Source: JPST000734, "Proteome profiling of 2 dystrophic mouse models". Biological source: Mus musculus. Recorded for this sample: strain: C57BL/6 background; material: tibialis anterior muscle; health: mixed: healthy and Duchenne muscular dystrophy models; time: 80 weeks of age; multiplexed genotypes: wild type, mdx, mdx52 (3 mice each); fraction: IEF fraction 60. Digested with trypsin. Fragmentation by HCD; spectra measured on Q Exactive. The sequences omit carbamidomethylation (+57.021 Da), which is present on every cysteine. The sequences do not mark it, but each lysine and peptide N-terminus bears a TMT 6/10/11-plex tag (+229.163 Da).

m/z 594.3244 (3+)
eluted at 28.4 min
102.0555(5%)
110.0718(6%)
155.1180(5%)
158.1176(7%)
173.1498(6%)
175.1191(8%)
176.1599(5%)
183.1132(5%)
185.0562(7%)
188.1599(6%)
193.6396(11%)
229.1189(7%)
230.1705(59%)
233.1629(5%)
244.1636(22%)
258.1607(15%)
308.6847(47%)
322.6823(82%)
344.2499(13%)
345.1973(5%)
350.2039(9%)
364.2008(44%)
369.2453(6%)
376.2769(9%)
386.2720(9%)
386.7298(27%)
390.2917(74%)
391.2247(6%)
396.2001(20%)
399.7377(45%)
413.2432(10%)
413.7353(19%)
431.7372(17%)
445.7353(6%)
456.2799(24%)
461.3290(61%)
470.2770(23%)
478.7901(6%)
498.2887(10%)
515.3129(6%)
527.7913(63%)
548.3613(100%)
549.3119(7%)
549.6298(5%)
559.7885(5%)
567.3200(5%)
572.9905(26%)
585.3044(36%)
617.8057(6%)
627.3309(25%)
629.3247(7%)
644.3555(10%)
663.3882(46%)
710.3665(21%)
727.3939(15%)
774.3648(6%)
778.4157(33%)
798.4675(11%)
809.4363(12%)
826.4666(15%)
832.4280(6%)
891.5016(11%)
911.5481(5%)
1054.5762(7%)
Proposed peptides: no peptide assigned